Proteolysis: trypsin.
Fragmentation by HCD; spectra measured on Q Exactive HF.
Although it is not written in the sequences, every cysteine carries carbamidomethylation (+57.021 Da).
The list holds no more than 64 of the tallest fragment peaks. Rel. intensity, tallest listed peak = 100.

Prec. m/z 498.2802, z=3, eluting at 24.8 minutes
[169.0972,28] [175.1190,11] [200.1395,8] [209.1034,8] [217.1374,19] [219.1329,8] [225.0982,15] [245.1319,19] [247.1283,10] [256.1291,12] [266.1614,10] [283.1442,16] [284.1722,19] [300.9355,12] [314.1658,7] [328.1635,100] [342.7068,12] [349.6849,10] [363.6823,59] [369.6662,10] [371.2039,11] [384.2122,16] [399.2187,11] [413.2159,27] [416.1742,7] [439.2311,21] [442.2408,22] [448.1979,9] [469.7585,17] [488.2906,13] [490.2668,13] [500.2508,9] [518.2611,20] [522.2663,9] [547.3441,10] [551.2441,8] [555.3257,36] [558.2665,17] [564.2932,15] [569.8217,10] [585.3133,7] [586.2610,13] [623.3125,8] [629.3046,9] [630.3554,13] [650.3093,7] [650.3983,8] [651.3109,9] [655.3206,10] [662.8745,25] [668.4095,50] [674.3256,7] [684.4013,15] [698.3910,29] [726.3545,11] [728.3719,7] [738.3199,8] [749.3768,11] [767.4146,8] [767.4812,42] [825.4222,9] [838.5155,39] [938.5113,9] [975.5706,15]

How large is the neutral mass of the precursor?
M = (m/z − 1.00728) × 3 = 1491.819 Da.

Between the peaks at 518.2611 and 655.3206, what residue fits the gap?
The spacing comes out at 137.0595. That corresponds to histidine (H), residue mass 137.0589.

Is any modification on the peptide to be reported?
No, nothing to report.

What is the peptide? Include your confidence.
PASVYHAVLLASHK
Certainty: 0.99

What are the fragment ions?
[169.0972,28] [b2] [175.1190,11] [?] [200.1395,8] [?] [209.1034,8] [internal-HA] [217.1374,19] [?] [219.1329,8] [?] [225.0982,15] [internal-SH] [245.1319,19] [?] [247.1283,10] [?] [256.1291,12] [b3] [266.1614,10] [y2-H2O] [283.1442,16] [?] [284.1722,19] [y2] [300.9355,12] [?] [314.1658,7] [?] [328.1635,100] [b6(2+)] [342.7068,12] [?] [349.6849,10] [?] [363.6823,59] [b7(2+)] [369.6662,10] [?] [371.2039,11] [y3] [384.2122,16] [?] [399.2187,11] [?] [413.2159,27] [b8(2+)] [416.1742,7] [?] [439.2311,21] [?] [442.2408,22] [y4] [448.1979,9] [?] [469.7585,17] [b9(2+)] [488.2906,13] [y9(2+)] [490.2668,13] [a5] [500.2508,9] [b5-H2O] [518.2611,20] [b5] [522.2663,9] [?] [547.3441,10] [?] [551.2441,8] [?] [555.3257,36] [y5] [558.2665,17] [?] [564.2932,15] [?] [569.8217,10] [y10(2+)] [585.3133,7] [?] [586.2610,13] [?] [623.3125,8] [?] [629.3046,9] [?] [630.3554,13] [?] [650.3093,7] [?] [650.3983,8] [y6-H2O] [651.3109,9] [?] [655.3206,10] [b6] [662.8745,25] [y12(2+)] [668.4095,50] [y6] [674.3256,7] [?] [684.4013,15] [?] [698.3910,29] [y13(2+)] [726.3545,11] [b7] [728.3719,7] [?] [738.3199,8] [?] [749.3768,11] [?] [767.4146,8] [?] [767.4812,42] [y7] [825.4222,9] [b8] [838.5155,39] [y8] [938.5113,9] [b9] [975.5706,15] [y9]

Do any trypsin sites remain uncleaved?
None.

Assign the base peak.
What appears at m/z 328.1635 is b6(2+), namely the first 6 residues (PASVYH), charge 2+.

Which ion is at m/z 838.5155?
At m/z 838.5155 the ion is y8, which denotes the last 8 residues (AVLLASHK), charge 1+.

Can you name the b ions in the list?
b2, b3, b5, b6, b7, b8 and b9.